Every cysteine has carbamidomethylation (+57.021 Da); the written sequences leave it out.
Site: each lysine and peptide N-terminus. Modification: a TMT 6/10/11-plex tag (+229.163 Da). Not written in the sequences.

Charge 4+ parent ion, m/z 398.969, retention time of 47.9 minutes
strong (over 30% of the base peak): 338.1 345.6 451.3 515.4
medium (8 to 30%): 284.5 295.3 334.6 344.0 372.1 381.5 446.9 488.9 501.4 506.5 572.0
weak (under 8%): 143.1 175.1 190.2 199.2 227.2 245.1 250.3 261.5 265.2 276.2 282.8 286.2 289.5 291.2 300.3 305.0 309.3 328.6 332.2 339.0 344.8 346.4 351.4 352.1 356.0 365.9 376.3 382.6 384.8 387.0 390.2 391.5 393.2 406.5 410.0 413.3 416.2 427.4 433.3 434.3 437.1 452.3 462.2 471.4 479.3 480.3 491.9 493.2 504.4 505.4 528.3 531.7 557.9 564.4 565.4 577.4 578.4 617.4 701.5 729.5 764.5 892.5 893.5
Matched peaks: 282.8: y4²⁺, 309.3: b3²⁺, 338.1: y2, 344.0: b6³⁺, 351.4: y5²⁺, 372.1: y8³⁺, 393.2: b1, 433.3: y3-H2O, 434.3: y3-H2O M+1, 446.9: b5²⁺, 451.3: y3, 480.3: b2, 488.9: y7²⁺, 506.5: b6-H2O²⁺, 515.4: b6²⁺, 564.4: y4, 565.4: y4 M+1, 572.0: b7²⁺, 617.4: b3, 701.5: y5, 892.5: b5, 893.5: b5 M+1
Top candidate: YSHFQHLLYR
Confidence: 99%
Share of listed intensity explained: 56%; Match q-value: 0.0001; Protein match: BLOC-2 complex member HPS3 (HPS3, Q969F9); Species: Homo sapiens

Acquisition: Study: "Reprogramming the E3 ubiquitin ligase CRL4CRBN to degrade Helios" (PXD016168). Biological source: Homo sapiens. The sample: run type: fraction series; strain: Jurkat; material: cells; health: T-cell acute lymphoblastic leukemia cell line; time: 4 hours; tmt channels: vehicle (DMSO) x3, ALV1 1 µM, ALV2 1 µM; fraction: 11. Peptides were generated by digestion with trypsin. Mass spectrometer Orbitrap Fusion Lumos, fragmentation CID. Fragment tolerance: 0.5 m/z.